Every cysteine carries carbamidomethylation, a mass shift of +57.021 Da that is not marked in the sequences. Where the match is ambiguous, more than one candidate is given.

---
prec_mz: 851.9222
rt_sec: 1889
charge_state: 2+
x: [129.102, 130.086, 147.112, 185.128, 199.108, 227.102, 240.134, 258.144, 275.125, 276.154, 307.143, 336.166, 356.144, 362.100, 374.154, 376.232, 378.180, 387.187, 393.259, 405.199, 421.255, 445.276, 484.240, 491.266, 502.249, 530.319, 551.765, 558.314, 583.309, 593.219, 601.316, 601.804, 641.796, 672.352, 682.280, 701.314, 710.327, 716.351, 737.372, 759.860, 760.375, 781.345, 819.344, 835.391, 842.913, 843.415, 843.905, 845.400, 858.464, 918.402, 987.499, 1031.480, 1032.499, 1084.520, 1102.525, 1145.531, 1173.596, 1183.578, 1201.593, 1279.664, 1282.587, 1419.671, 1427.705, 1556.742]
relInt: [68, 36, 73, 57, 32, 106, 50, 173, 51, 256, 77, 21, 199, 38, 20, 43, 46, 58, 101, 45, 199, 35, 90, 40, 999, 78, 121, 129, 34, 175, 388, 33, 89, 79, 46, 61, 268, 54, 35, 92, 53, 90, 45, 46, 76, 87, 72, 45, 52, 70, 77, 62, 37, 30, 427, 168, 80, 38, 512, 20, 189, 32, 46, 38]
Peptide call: IAVHHNSVEDVPEEK [99%]
Molecular formula: C73H115N21O26
Monoisotopic mass: 1701.8322 Da
Error: -1.4 ppm
Matched intensity: 83%
Backbone bonds with an ion: 12 of 14
Protein match: Zinc fingers and homeoboxes protein 1 (ZHX1, Q9UKY1)
Species: Homo sapiens
Order not fixed by the main ion series: I1-A2, S7-V8
Assigned peaks: 129.102 -> y(1)-H2O; 130.086 -> y(1)-NH3; 147.112 -> y(1); 185.128 -> b(2); 199.108 -> internal-PE-CO; 227.102 -> internal-PE; 258.144 -> y(2)-H2O; 275.125 -> internal-HH; 276.154 -> y(2); 356.144 -> internal-PEE; 387.187 -> y(3)-H2O; 393.259 -> a(4); 405.199 -> y(3); 421.255 -> b(4); 484.240 -> y(4)-H2O; 502.249 -> y(4); 530.319 -> a(5); 551.765 -> b(10)++; 558.314 -> b(5); 583.309 -> y(5)-H2O; 601.316 -> y(5); 641.796 -> y(11)++; 672.352 -> b(6); 701.314 -> y(12)-H2O++; 710.327 -> y(12)++; 716.351 -> y(6); 759.860 -> y(13)++; 842.913 -> parent-H2O++; 843.415 -> parent-NH3++; 858.464 -> b(8); 987.499 -> b(9); 1031.480 -> y(9); 1084.520 -> b(10)-H2O; 1102.525 -> b(10); 1145.531 -> y(10); 1173.596 -> a(11); 1183.578 -> b(11)-H2O; 1201.593 -> b(11); 1282.587 -> y(11); 1556.742 -> b(14)

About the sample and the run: Organism(s): Homo sapiens. Conditions of this sample: strain: K562; treatment: none (nuclear proteome); extract: nuclear extract, FASP digest; method: label-free, SAX fractionation; fraction: SAX pH 8. The peptides result from digestion with trypsin. How were the ions fragmented? By HCD.